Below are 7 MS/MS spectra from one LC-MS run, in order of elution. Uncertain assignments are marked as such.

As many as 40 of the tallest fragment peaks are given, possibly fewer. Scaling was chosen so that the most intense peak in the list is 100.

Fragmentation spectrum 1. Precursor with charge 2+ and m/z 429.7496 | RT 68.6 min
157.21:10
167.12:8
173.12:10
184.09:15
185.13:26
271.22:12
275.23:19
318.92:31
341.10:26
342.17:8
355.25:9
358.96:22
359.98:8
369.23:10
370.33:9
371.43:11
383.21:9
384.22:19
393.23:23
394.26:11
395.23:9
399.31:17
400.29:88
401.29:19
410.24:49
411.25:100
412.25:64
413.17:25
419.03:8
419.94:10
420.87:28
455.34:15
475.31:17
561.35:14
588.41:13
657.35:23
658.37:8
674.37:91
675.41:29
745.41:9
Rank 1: [+27.9949]-LELAEKK (prob. 0.40)
Explained peaks:
mz,ion
420.87,precursor-H2O 2+
275.23,y2
384.22,b3
475.31,y4
455.34,b4
588.41,y5
271.22,b2

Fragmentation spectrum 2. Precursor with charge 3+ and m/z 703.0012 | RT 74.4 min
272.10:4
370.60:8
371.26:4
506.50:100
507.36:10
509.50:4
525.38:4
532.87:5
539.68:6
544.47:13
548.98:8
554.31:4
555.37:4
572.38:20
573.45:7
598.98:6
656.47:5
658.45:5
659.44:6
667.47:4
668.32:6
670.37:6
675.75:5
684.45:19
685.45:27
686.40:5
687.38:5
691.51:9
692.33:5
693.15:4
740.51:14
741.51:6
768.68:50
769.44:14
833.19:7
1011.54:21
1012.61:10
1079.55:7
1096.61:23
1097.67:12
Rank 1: SVQQEPQNGGAPC[+71.0371]PPLEER (prob. 0.40)
Explained peaks:
mz,ion
506.50,y8 2+
768.68,y14 2+
1096.61,b11
1011.54,y8
572.38,b5
684.45,b13 2+
740.51,y6
544.47,a5
1097.67,b11 iso1
1012.61,y8 iso1
548.98,b11 2+
1079.55,b11-NH3
833.19,y15 2+
573.45,b5 iso1
741.51,y6 iso1
598.98,y11 2+
532.87,y9-H2O 2+
554.31,b5-H2O

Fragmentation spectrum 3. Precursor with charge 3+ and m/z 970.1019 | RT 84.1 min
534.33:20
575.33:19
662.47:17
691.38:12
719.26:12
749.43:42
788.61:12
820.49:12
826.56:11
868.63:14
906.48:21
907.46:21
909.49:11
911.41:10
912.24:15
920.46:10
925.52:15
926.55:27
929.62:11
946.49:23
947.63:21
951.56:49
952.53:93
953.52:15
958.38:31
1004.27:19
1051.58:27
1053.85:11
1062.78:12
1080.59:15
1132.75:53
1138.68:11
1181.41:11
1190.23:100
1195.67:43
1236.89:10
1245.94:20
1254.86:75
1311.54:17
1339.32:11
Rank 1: SSLLEN[+0.9840]GTVHQGDTSWGSSGSASQSSQGR (prob. 0.60); else SSLLENGTVHQ[+0.9840]GDTSWGSSGSASQSSQGR (prob. 0.15)
Explained peaks, assuming the first:
mz,ion
1190.23,y24 2+
1254.86,y25 2+
1132.75,y23 2+
1195.67,y13
749.43,y7
926.55,y19-H2O 2+
1051.58,y11
946.49,y10-H2O
907.46,y9
534.33,y5
1004.27,y20 2+
662.47,y6
1080.59,b22 2+
820.49,y8
691.38,y14 2+
1339.32,b27 2+
1053.85,y21 2+
1138.68,y12
929.62,b18 2+
920.46,b18-H2O 2+

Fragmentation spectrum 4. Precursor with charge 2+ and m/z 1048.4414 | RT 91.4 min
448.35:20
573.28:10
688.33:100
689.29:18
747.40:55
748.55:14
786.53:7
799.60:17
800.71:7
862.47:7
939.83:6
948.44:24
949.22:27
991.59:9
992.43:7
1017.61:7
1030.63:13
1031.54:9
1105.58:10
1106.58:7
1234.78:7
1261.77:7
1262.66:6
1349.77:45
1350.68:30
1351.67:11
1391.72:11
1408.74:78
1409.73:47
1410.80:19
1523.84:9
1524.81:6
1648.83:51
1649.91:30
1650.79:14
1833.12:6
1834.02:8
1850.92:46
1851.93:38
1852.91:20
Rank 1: [+27.9949]-GDRSEDFGVNEDLADSDAR (prob. 0.85)
Bond coverage: 8 of 18; From protein: Annexin A1 (ANXA1, P04083); Order not fixed by the main ion series: G1-D2, R3-E5, G8-E11, L13-D15, S16-D17, A18-R19
Explained peaks:
mz,ion
688.33,b6
1408.74,y13
747.40,y7
1648.83,b15
1409.73,y13 iso1
1850.92,b17
1349.77,b12
1851.93,b17 iso1
1350.68,b12 iso1
1649.91,b15 iso1
948.44,y17 2+
448.35,y4
689.29,b6 iso1
748.55,y7 iso1
1391.72,y13-NH3
1105.58,y10 or b10
573.28,b5
1523.84,y14
991.59,y9 or b9
1234.78,b11
862.47,y8
1261.77,y12
1524.81,y14 iso1
1262.66,y12 iso1

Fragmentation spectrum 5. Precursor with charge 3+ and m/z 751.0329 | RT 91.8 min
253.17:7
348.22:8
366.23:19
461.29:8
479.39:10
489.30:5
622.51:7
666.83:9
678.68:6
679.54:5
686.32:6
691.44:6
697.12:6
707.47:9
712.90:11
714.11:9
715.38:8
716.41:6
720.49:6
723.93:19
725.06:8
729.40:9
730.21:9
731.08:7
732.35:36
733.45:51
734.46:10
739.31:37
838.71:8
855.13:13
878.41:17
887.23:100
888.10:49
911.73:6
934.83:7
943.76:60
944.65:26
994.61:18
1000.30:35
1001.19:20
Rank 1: N[+0.9840]HILPPM[+15.9949]DHSTISLQMGTNK (prob. 0.65); else N[+0.9840]HILPPMDHSTISLQM[+15.9949]GTNK (prob. 0.20)
From protein: Calponin-2 (CNN2, Q99439)
Explained peaks, assuming the first:
mz,ion
887.23,y16 2+
943.76,y17 2+
1000.30,y18 2+
366.23,b3
878.41,y8
712.90,y19 3+
479.39,b4
461.29,b4-H2O
348.22,b3-H2O
838.71,y15 2+
253.17,b2

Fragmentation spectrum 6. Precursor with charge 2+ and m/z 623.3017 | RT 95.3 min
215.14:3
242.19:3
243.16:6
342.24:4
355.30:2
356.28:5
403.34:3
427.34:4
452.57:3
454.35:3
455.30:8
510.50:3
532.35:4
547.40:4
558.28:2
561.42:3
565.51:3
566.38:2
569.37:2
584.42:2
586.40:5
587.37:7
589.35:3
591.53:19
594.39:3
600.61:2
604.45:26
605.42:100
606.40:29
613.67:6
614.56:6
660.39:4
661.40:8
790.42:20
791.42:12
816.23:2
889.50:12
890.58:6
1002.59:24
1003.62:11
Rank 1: [+27.9949]-VVDLMAHM[+15.9949]ASK (prob. 0.40)
Explained peaks:
mz,ion
1002.59,y9-NH3
791.42,y7
1003.62,y9-NH3 iso1
455.30,b4
586.40,b5
342.24,b3
660.39,y6
427.34,a4
589.35,y5

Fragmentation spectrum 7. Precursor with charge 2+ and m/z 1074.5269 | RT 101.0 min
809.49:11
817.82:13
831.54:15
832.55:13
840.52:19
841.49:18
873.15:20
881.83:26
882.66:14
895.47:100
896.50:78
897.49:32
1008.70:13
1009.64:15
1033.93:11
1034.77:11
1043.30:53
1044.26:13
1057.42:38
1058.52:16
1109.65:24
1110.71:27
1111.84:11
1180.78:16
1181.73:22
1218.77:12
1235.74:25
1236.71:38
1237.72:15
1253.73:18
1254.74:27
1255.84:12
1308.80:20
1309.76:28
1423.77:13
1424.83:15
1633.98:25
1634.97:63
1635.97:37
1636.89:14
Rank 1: LGTDQPLDQATISLQM[+15.9949]GTN[+0.9840]K (prob. 0.60); else LGTDQPLDQATISLQ[+0.9840]M[+15.9949]GTNK (prob. 0.25)
From protein: Calponin-1 (CNN1, P51911)
Explained peaks, assuming the first:
mz,ion
895.47,y8
1236.71,b12-NH3
881.83,y16 2+
1235.74,b12-H2O
1633.98,y15
1109.65,y10
1308.80,y12
840.52,b8
1253.73,b12
1180.78,y11
1237.72,b12-NH3 iso1
1008.70,y9
1423.77,y13

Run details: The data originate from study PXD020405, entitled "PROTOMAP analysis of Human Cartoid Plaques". Species sampled: Homo sapiens. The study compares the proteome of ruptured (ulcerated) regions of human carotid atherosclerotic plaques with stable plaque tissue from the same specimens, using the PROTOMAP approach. Conditions of this sample: material: carotid atherosclerotic plaque tissue; clinical group: carotid atherosclerosis; method: SDS-PAGE in-gel tryptic digest, label-free LC-MS/MS; fraction: gel band 15. Digestion protease: trypsin. Fragmentation | CID. Low-resolution MS/MS; allow 0.5 m/z on fragment masses.